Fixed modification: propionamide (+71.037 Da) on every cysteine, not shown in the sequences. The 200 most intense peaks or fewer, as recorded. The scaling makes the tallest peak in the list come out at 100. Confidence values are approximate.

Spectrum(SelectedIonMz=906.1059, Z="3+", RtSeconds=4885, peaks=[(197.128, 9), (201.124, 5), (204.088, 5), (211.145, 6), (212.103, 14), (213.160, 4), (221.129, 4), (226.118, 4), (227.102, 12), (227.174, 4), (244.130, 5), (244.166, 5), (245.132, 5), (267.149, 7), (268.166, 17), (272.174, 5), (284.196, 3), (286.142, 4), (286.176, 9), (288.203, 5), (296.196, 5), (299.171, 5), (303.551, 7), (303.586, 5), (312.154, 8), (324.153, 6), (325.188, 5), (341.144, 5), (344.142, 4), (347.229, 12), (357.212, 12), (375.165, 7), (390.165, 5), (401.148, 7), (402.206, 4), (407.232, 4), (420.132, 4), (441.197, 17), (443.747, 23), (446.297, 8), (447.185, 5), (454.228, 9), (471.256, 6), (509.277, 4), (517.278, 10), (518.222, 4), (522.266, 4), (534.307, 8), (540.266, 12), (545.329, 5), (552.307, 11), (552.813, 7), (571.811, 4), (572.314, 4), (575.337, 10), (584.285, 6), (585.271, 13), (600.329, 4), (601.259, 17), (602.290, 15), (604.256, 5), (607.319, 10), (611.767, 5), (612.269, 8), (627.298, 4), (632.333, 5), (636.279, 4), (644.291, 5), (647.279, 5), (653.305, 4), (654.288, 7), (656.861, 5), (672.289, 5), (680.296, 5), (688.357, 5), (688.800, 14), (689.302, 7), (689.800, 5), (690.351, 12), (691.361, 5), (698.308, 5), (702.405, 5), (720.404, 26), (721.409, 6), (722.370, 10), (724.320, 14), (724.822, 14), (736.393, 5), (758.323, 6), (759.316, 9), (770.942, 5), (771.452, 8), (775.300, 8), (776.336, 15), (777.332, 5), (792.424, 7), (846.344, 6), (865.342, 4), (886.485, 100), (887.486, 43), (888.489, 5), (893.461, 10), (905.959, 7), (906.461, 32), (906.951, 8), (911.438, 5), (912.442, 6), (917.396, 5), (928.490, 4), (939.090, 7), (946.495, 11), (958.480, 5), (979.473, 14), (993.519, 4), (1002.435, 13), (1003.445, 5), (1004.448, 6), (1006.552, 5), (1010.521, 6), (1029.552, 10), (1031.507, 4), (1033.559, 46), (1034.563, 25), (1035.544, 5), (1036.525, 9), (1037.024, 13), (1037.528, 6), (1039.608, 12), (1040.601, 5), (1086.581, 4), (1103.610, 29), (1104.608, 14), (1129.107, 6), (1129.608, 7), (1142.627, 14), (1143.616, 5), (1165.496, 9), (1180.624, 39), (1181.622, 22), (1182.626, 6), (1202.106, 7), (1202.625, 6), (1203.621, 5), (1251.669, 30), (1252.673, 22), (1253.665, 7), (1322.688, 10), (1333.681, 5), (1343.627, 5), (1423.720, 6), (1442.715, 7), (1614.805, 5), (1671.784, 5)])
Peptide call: ATIANMCPEYGATAAFFPVDEVSIK [99%]
PTMs: only the fixed ones
Matched intensity: 47%
Bond coverage: 15 of 24
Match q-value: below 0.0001
Precursor neutral mass: 2715.296 Da
Order not fixed by the main ion series: A1-I3, P8-E9, G11-T13, P18-D20, S23-K25
Fragment annotation: [(197.128, "PV internal"), (201.124, "SI internal"), (226.118, "ATA-H2O internal"), (227.102, "PE internal"), (244.130, "ATA internal"), (268.166, "b3-H2O"), (286.176, "b3"), (299.171, "IAN internal"), (312.154, "PVD internal"), (344.142, "VDE internal"), (347.229, "y3"), (357.212, "b4"), (390.165, "PEY internal"), (401.148, "CPE internal"), (420.132, "NMC internal"), (441.197, "PVDE internal"), (443.747, "y8++"), (446.297, "y4"), (447.185, "PEYG internal"), (454.228, "b5-NH3"), (471.256, "b5"), (517.278, "y9++"), (518.222, "PEYGA internal"), (540.266, "PVDEV internal"), (575.337, "y5"), (584.285, "b6-H2O"), (585.271, "b6-NH3"), (602.290, "b6"), (627.298, "PVDEVS internal"), (758.323, "b7-H2O"), (759.316, "b7-NH3"), (776.336, "b7"), (886.485, "y8"), (887.486, "y8 M+1"), (888.489, "y8 M+2"), (1002.435, "b9"), (1003.445, "b9 M+1"), (1004.448, "b9 M+2"), (1033.559, "y9"), (1034.563, "y9 M+1"), (1165.496, "b10"), (1180.624, "y10"), (1181.622, "y10 M+1"), (1182.626, "y10 M+2"), (1251.669, "y11"), (1252.673, "y11 M+1"), (1322.688, "y12")]

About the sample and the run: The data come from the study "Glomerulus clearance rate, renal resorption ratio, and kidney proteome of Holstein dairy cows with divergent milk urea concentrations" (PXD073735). Material from Bos taurus was analysed. Sample conditions: strain: German Holstein; material: kidney cortex and medulla; medium: total mixed ration, 15% crude protein. The protein sample was treated with trypsin for digestion. MS/MS acquired on Q Exactive HF.